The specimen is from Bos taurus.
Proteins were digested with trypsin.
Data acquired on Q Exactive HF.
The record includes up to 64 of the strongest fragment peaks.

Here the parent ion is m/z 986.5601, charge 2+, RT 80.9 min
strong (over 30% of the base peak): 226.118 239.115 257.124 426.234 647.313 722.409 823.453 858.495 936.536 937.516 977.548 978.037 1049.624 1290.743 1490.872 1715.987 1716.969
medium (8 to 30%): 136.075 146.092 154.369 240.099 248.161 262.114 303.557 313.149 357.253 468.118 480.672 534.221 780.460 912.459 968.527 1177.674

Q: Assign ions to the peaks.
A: 248.161 = y2 | 722.409 = y6 | 823.453 = y7 | 936.536 = y8 | 1049.624 = y9 | 1177.674 = y10 | 1290.743 = y11 | 1490.872 = y13 | 1715.987 = y15 | 858.495 = y15^2 | 257.124 = b2 | 239.115 = b2-H2O | 240.099 = b2-NH3 | 977.548 = parent-H2O^2 | 978.037 = parent-NH3^2 | 226.118 = internal QP | 313.149 = internal PQS | 426.234 = internal PQSL | 136.075 = Imm-Y

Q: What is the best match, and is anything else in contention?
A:
1. QQPQSLLQLLTPTYITK, 99%

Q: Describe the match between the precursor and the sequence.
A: Error in ppm: +0.8 (calculated m/z 986.5593).

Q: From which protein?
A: Sentrin-specific protease 8 (SENP8, A0AAA9THB8), residues 198 to 214 (other genes whose proteins hold it: 1).

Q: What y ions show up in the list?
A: y2, y6, y7, y8, y9, y10, y11, y13 and y15.